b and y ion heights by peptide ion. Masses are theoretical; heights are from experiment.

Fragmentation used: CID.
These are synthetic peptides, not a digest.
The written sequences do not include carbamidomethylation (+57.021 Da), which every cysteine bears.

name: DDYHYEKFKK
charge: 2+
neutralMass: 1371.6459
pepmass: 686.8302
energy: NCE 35
peaks:
  1226.55: 11  # b9
  1098.45: 6  # b8
  979.54: 6  # y7
  951.38: 6  # b7
  842.48: 23  # y6
  823.29: 12  # b6
  694.25: 5  # b5
  679.41: 7  # y5
  629.32: 22  # y9^2
  613.78: 36  # b9^2
  571.80: 100  # y8^2
  550.37: 10  # y4
  531.18: 13  # b4
  490.27: 11  # y7^2
  422.28: 6  # y3
  275.21: 3  # y2
  231.06: 1  # b2

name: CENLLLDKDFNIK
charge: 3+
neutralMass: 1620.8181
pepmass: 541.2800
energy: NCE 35
peaks:
  992.54: 5  # y8
  879.46: 11  # y7
  858.40: 4  # b7
  764.43: 9  # y6
  743.38: 4  # b6
  738.36: 15  # b12^2
  731.40: 23  # y12^2
  681.82: 23  # b11^2
  666.88: 100  # y11^2
  636.34: 24  # y5
  630.29: 14  # b5
  624.80: 6  # b10^2
  609.86: 29  # y10^2
  553.32: 30  # y9^2
  551.27: 4  # b9^2
  521.31: 29  # y4
  517.21: 38  # b4
  496.77: 33  # y8^2
  493.75: 6  # b8^2
  440.23: 75  # y7^2
  404.12: 6  # b3
  382.72: 23  # y6^2
  374.24: 9  # y3
  290.08: 8  # b2
  261.16: 4  # y4^2
  260.20: 14  # y2
  187.62: 3  # y3^2

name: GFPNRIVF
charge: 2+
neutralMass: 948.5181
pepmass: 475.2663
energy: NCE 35
peaks:
  784.45: 22  # b7
  745.44: 15  # y6
  685.38: 7  # b6
  572.29: 1  # b5
  446.76: 20  # y7^2
  392.73: 28  # b7^2
  373.22: 100  # y6^2
  265.15: 5  # y2
  205.10: 4  # b2
  166.09: 9  # y1

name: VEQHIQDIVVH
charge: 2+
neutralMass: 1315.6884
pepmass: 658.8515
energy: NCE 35
peaks:
  1161.63: 100  # b10
  1088.58: 6  # y9
  1062.56: 62  # b9
  963.49: 33  # b8
  960.53: 34  # y8
  850.41: 53  # b7
  823.47: 40  # y7
  735.38: 16  # b6
  710.38: 34  # y6
  609.32: 13  # y10^2
  607.32: 44  # b5
  582.32: 22  # y5
  581.32: 17  # b10^2
  544.80: 23  # y9^2
  531.78: 9  # b9^2
  494.24: 18  # b4
  482.25: 7  # b8^2
  480.77: 24  # y8^2
  467.30: 40  # y4
  425.71: 5  # b7^2
  412.24: 2  # y7^2
  357.18: 9  # b3
  354.21: 14  # y3
  255.15: 20  # y2
  229.12: 5  # b2

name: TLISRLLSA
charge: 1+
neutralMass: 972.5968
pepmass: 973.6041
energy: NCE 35
peaks:
  884.56: 100  # b8
  872.56: 12  # y8
  797.52: 39  # b7
  759.47: 12  # y7
  684.44: 17  # b6
  646.39: 9  # y6
  571.36: 76  # b5
  559.36: 10  # y5
  415.26: 6  # b4
  328.22: 6  # b3

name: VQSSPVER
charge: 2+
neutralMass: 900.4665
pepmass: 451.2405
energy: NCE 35
peaks:
  802.41: 1  # y7
  727.36: 3  # b7
  674.35: 100  # y6
  598.32: 2  # b6
  587.31: 11  # y5
  500.28: 9  # y4
  499.25: 4  # b5
  403.23: 5  # y3
  402.20: 7  # b4
  401.71: 5  # y7^2
  337.68: 76  # y6^2
  315.17: 9  # b3
  304.16: 2  # y2
  250.65: 2  # y4^2
  228.13: 46  # b2
  175.12: 8  # y1